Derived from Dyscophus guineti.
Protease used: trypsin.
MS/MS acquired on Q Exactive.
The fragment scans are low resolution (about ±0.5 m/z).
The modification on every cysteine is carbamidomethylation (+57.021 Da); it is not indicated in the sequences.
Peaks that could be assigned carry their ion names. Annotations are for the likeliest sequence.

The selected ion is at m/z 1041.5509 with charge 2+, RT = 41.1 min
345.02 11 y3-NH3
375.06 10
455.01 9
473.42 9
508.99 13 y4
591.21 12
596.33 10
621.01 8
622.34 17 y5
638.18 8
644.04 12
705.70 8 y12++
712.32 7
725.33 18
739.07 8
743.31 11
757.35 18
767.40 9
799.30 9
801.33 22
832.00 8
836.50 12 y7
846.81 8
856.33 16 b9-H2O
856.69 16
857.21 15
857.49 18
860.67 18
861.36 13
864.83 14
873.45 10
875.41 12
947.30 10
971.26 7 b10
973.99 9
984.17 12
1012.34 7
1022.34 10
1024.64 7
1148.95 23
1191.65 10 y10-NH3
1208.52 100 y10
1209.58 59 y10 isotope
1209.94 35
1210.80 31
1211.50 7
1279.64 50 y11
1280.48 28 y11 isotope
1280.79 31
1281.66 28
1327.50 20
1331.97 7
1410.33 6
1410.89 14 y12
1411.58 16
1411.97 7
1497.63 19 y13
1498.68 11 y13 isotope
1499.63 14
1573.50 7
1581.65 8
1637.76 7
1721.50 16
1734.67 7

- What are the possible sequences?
  - GDVITVSMAPFQTILFQSK 99%

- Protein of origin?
  PRIT domain-containing protein (A0AAU7BBB6), residues 2795 to 2813.